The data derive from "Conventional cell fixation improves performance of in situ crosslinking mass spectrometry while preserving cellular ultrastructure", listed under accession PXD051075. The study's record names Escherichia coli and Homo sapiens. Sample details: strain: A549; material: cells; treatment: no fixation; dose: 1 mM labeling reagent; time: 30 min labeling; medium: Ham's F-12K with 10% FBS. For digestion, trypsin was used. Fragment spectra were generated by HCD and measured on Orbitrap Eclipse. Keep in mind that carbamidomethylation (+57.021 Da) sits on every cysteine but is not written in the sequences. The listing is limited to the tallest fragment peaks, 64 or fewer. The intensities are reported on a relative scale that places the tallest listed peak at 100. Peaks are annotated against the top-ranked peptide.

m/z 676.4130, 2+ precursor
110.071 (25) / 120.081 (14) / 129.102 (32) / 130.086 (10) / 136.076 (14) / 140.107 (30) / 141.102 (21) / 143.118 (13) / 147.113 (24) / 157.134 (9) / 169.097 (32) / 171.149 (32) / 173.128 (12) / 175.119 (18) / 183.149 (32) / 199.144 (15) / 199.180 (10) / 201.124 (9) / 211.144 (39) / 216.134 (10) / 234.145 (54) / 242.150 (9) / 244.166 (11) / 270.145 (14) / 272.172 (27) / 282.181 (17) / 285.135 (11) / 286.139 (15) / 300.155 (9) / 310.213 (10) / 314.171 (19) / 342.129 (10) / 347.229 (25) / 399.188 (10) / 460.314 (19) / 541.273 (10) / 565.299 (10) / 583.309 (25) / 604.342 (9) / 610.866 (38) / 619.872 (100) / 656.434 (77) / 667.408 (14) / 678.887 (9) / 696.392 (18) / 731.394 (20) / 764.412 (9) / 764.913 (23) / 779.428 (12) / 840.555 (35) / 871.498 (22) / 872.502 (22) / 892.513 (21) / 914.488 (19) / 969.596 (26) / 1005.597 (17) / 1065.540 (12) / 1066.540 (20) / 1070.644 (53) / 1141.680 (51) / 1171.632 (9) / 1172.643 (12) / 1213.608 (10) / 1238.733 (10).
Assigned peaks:
| m/z | ion |
|---|---|
| 147.113 | y1 |
| 234.145 | y2 |
| 347.229 | y3 |
| 460.314 | y4 |
| 656.434 | y6 |
| 840.555 | y7 |
| 969.596 | y8 |
| 1070.644 | y9 |
| 1141.680 | y10 |
| 1238.733 | y11 |
| 619.872 | y11²⁺ |
| 211.144 | b2 |
| 282.181 | b3 |
| 696.392 | b6 |
| 892.513 | b8 |
| 1005.597 | b9 |
| 129.102 | y1-H2O |
| 130.086 | y1-NH3 |
| 216.134 | y2-H2O |
| 610.866 | y11-H2O²⁺ |
| 183.149 | a2 |
| 667.408 | precursor-H2O²⁺ |
| 141.102 | int(PA-CO) |
| 169.097 | int(PA) |
| 173.128 | int(LS-CO) |
| 201.124 | int(LS) |
| 270.145 | int(PAT) |
| 310.213 | int(PVL) |
| 314.171 | int(EK[Propionyl]) |
| 399.188 | int(PATE) |
| 583.309 | int(PATEK[Propionyl]) |
Suggested sequence: LPATEK[Propionyl]PVLLSK - 0.90
Elemental formula: C63H110N14O18
Precursor mass error: -0.6 ppm
Explained intensity: 64%
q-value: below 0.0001
From protein: Hypoxia up-regulated protein 1 (HYOU1, Q9Y4L1)
Observed mass: 1350.811 Da
Residues whose order the peaks leave open: P7-V8